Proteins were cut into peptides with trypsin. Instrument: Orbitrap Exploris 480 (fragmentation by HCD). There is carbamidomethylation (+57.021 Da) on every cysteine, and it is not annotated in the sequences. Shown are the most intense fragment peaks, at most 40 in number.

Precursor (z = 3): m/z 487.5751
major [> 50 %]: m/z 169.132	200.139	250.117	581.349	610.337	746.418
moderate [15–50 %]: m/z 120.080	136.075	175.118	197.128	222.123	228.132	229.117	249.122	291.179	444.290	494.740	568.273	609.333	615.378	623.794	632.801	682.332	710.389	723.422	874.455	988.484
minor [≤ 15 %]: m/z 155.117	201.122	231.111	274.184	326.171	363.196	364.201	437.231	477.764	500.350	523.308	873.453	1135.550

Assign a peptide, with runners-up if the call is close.
PVEFDYEHGLVR 0.99

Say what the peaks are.
175.12 = y1 | 274.18 = y2 | 444.29 = y4 | 581.35 = y5 | 291.18 = y5^2 | 710.39 = y6 | 873.45 = y7 | 437.23 = y7^2 | 988.48 = y8 | 494.74 = y8^2 | 1135.55 = y9 | 568.27 = y9^2 | 632.80 = y10^2 | 682.33 = y11^2 | 197.13 = b2 | 326.17 = b3 | 623.79 = y10-H2O^2 | 169.13 = a2 | 201.12 = int(VE-CO) | 229.12 = int(VE) | 120.08 = F immonium | 136.08 = Y immonium | 874.46 = y7 13C

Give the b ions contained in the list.
b2 and b3.

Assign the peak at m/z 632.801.
The signal at m/z 632.801 corresponds to y10^2, namely the last 10 residues (EFDYEHGLVR), charge 2+.

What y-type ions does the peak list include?
y1, y2, y4, y5, y6, y7, y8, y9, y10 and y11.

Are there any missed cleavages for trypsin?
No, none.